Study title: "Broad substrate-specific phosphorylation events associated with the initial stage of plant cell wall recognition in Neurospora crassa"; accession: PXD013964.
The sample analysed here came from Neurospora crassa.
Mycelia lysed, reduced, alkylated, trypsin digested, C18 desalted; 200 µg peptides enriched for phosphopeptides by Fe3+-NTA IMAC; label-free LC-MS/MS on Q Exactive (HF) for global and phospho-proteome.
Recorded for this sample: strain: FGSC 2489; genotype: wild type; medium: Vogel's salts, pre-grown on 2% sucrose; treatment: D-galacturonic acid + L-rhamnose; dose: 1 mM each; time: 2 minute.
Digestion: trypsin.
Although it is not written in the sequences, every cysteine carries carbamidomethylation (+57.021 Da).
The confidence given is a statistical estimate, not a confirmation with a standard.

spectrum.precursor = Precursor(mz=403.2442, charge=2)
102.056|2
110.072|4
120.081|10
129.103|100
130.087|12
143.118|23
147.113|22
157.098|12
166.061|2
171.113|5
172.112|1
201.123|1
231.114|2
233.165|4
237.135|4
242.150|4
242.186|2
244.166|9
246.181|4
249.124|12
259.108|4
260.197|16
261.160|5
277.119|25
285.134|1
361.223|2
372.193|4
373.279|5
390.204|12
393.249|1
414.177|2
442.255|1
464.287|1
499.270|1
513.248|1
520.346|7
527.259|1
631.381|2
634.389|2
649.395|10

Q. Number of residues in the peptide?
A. 7 residues.

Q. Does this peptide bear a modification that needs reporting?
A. The answer is no.

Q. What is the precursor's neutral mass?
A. By the relation M = (m/z − 1.00728) × 2, M is 804.474 Da.

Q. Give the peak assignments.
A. {"102.056": "immonium E", "120.081": "immonium F", "129.103": "a2", "130.087": "y1-NH3", "147.113": "y1", "157.098": "b2", "233.165": "internal FL-CO", "242.186": "y2-H2O", "249.124": "internal EF-CO", "259.108": "internal EF-H2O", "260.197": "y2", "261.160": "internal FL", "277.119": "internal EF", "372.193": "internal EFL-H2O", "373.279": "y3", "390.204": "internal EFL", "520.346": "y4", "631.381": "y5-H2O", "649.395": "y5"}

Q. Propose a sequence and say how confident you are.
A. GVEFLLK (very strong)

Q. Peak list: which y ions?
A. y1, y2, y3, y4 and y5.

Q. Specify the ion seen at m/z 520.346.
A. Assignment for m/z 520.346: y4, i.e. the last 4 residues (FLLK), charge 1+.

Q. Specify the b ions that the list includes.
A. b2.